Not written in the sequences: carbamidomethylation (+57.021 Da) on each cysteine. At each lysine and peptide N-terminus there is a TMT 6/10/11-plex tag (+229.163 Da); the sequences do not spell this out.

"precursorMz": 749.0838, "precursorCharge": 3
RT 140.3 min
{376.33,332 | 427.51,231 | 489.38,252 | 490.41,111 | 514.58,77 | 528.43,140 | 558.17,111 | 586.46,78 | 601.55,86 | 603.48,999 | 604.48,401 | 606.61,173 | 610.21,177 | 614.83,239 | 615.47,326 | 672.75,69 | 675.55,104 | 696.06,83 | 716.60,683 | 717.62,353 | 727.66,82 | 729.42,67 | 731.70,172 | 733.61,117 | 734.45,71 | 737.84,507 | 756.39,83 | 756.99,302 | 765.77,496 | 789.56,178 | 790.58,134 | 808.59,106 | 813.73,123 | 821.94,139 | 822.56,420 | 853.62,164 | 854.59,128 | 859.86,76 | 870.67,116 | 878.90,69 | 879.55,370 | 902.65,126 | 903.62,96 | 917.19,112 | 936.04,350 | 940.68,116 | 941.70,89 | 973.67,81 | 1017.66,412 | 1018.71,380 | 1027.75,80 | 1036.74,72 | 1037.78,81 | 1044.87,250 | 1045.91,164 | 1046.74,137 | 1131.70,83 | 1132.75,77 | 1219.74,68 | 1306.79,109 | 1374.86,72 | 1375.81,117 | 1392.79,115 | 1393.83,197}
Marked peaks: [(376.33, "y1"), (489.38, "y2"), (603.48, "y3"), (716.60, "y4"), (853.62, "y5"), (427.51, "y5^2+"), (940.68, "y6"), (1027.75, "y7"), (514.58, "y7^2+"), (558.17, "y8^2+"), (614.83, "y9^2+"), (672.75, "y10^2+"), (859.86, "y13^2+"), (528.43, "b3"), (675.55, "b4"), (789.56, "b5"), (902.65, "b6"), (1017.66, "b7"), (1131.70, "b8"), (610.21, "b9^2+"), (1392.79, "b11"), (765.77, "b12^2+"), (821.94, "b13^2+"), (878.90, "b14^2+"), (586.46, "y3-NH3"), (1374.86, "b11-H2O"), (490.41, "y2 M+1"), (604.48, "y3 M+1"), (717.62, "y4 M+1"), (941.70, "y6 M+1")]
Peptide matches:
1. ALNFNLDNSSSHLNLK 0.99
Mods: only the fixed ones
Theoretical neutral mass: 2244.2268 Da
Bond coverage: 13 of 15
Source protein: FSD1-like protein (FSD1L, Q9BXM9)
Organism: Homo sapiens
Precursor neutral mass: 2244.230 Da
Stretches of unproven order: A1-N3

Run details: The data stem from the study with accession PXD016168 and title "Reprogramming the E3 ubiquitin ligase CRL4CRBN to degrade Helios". The origin of the sample is Homo sapiens. Sample conditions: run type: fraction series; strain: Jurkat; material: cells; health: T-cell acute lymphoblastic leukemia cell line; time: 4 hours; tmt channels: vehicle (DMSO) x3, ALV1 1 µM, ALV2 1 µM; fraction: 20. Enzymatic digestion was performed using trypsin. Fragmentation by CID; spectra measured on Orbitrap Fusion Lumos. Expect fragment mass errors of up to 0.5 m/z.